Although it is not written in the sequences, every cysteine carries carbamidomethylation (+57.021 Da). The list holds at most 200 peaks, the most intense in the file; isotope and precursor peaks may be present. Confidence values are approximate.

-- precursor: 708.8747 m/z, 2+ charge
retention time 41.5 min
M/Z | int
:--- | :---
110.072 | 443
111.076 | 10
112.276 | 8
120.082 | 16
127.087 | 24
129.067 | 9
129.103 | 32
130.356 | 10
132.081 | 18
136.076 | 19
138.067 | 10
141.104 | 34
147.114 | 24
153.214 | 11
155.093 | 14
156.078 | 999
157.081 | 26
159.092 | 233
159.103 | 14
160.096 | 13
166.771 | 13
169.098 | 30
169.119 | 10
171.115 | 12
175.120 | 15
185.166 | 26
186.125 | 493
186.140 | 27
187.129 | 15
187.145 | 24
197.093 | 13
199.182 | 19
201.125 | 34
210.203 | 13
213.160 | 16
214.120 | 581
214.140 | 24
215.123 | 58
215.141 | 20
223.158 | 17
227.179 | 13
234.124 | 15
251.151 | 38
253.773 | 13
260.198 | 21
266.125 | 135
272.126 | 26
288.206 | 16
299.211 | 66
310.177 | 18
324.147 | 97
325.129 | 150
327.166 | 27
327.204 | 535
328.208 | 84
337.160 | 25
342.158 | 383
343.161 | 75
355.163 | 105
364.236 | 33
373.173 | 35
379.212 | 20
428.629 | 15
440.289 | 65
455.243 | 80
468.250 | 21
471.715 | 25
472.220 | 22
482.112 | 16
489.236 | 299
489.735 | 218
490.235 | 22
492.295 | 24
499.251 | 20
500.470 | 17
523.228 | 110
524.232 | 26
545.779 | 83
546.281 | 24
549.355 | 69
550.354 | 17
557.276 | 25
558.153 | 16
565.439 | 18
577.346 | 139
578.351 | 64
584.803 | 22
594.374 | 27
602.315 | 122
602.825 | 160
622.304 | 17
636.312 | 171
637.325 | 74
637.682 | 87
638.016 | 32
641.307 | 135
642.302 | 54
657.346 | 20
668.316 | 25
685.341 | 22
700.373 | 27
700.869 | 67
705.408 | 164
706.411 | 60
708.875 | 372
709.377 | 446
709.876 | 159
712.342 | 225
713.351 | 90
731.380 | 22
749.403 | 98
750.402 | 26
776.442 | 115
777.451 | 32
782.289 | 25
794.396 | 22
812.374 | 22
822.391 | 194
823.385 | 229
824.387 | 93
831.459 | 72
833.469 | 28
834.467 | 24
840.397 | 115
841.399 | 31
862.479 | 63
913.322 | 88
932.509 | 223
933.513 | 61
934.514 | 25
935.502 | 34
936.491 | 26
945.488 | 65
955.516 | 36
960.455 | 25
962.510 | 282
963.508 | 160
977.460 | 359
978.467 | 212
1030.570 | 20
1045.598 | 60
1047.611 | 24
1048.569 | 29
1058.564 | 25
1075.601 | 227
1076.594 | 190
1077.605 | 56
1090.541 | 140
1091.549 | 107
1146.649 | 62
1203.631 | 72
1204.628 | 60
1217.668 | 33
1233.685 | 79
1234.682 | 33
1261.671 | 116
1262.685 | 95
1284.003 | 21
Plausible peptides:
1. NVLLHQAGEIWH (99%)
Modifications: none
Molecular formula: C65H97N19O17
Monoisotopic mass: 1415.7310 Da
Mass error: +2.7 ppm
Share of listed intensity explained: 75%
Backbone bonds with an ion: 10 of 11
Peak annotations: 156.078 -> y(1) | 342.158 -> y(2) | 455.243 -> y(3) | 641.307 -> y(5) | 712.342 -> y(6) | 840.397 -> y(7) | 977.460 -> y(8) | 489.236 -> y(8)^2 | 1090.541 -> y(9) | 545.779 -> y(9)^2 | 1203.631 -> y(10) | 602.315 -> y(10)^2 | 214.120 -> b(2) | 327.204 -> b(3) | 440.289 -> b(4) | 577.346 -> b(5) | 705.408 -> b(6) | 776.442 -> b(7) | 833.469 -> b(8) | 962.510 -> b(9) | 1075.601 -> b(10) | 1261.671 -> b(11) | 138.067 -> y(1)-H2O | 324.147 -> y(2)-H2O | 822.391 -> y(7)-H2O | 823.385 -> y(7)-NH3 | 197.093 -> b(2)-NH3 | 310.177 -> b(3)-NH3 | 945.488 -> b(9)-NH3 | 1058.564 -> b(10)-NH3 | 186.125 -> a(2) | 299.211 -> a(3) | 549.355 -> a(5) | 934.514 -> a(9) | 1233.685 -> a(11) | 700.373 -> precursor-NH3^2 | 708.875 -> precursor^2 | 129.067 -> internal AG | 185.166 -> internal VL-CO | 213.160 -> internal VL | 223.158 -> internal LH-CO | 251.151 -> internal LH | 266.125 -> internal HQ | 364.236 -> internal LLH | 379.212 -> internal LHQ | 492.295 -> internal LLHQ | 110.072 -> imm(H) | 159.092 -> imm(W) | 111.076 -> imm(H) isotope | 157.081 -> y(1) isotope | 160.096 -> imm(W) isotope | 187.129 -> a(2) isotope | 215.123 -> b(2) isotope | 328.208 -> b(3) isotope | 343.161 -> y(2) isotope | 489.735 -> y(8)^2 isotope | 490.235 -> y(8)^2 2nd isotope | 546.281 -> y(9)^2 isotope | 550.354 -> a(5) isotope | 578.351 -> b(5) isotope | 706.411 -> b(6) isotope | 709.377 -> precursor^2 isotope | 709.876 -> precursor^2 2nd isotope | 713.351 -> y(6) isotope | 777.451 -> b(7) isotope | 824.387 -> y(7)-NH3 isotope | 834.467 -> b(8) isotope | 841.399 -> y(7) isotope | 963.508 -> b(9) isotope | 978.467 -> y(8) isotope | 1091.549 -> y(9) isotope | 1204.628 -> y(10) isotope | 1234.682 -> a(11) isotope | 1262.685 -> b(11) isotope

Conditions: Source organism: Homo sapiens. Tandem mass spectra were obtained by HCD.